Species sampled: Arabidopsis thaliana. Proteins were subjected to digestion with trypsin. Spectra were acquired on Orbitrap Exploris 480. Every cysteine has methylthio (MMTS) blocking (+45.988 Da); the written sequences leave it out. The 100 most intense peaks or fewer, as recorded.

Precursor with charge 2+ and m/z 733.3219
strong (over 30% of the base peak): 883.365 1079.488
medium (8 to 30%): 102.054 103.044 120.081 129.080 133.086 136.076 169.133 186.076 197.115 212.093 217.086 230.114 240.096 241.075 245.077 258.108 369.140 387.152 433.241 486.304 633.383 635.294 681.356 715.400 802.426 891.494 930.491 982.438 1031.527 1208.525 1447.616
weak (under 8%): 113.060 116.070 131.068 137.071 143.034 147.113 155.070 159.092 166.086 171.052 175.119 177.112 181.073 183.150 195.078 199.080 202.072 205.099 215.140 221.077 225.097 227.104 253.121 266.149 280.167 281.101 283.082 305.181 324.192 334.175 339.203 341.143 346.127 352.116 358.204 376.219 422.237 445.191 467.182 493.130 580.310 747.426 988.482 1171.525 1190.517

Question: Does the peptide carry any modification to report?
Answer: No.

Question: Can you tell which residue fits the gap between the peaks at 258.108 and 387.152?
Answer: The observed gap, 129.044, agrees with the residue mass of glutamate (E), 129.043.

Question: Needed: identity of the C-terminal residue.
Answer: R = arginine.

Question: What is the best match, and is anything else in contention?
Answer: QEEPVCVCPTLR
Confidence: 99%

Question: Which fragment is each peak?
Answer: y1 = 175.119 | y4 = 486.304 | y5 = 635.294 | y7 = 883.365 | y8 = 982.438 | y9 = 1079.488 | y10 = 1208.525 | b2 = 258.108 | b3 = 387.152 | y10-H2O = 1190.517 | b2-H2O = 240.096 | b3-H2O = 369.140 | b4-NH3 = 467.182 | a2 = 230.114 | int PVC = 346.127 | int PVCV = 445.191 | immonium E = 102.054

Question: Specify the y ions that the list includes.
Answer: y1, y4, y5, y7, y8, y9 and y10.

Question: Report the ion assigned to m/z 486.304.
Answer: That peak, m/z 486.304, is y4: the last 4 residues (PTLR), charge 1+.

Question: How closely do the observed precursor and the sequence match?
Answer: Using the theoretical m/z of 733.3190, one obtains an error of +4.0 ppm.